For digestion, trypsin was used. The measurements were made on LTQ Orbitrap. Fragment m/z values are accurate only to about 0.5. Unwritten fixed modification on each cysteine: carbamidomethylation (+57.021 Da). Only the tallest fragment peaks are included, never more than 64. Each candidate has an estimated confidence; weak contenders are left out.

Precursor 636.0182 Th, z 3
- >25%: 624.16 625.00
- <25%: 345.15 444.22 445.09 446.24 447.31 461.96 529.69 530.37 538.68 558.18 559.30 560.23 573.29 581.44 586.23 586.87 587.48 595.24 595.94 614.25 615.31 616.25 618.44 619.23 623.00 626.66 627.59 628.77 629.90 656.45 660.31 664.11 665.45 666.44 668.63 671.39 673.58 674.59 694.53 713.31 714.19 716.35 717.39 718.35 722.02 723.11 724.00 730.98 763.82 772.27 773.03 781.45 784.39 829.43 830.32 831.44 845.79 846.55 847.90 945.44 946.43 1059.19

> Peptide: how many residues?
Number of residues: 18.

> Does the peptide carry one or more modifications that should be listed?
No modification to report.

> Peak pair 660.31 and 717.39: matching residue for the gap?
Observed difference: 57.08. Matching residue: glycine (G). Residue mass: 57.02.

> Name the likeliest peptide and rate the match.
QSFVGLSNKDLGTITLGR
P(correct): 99%

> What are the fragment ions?
345.15 y3, 446.24 y4, 559.30 y5, 660.31 y6, 717.39 y7, 945.44 y9, 694.53 y13^2+, 723.11 y14^2+, 538.68 b10^2+, 595.24 b11^2+, 624.16 b12^2+, 730.98 b14^2+, 781.45 b15^2+, 628.77 y12-H2O^2+, 614.25 b6-H2O, 722.02 b14-H2O^2+, 447.31 y4 iso1, 560.23 y5 iso1, 718.35 y7 iso1, 946.43 y9 iso1

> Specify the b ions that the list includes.
b10, b11, b12, b14 and b15.

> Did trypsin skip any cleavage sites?
1, located after K9.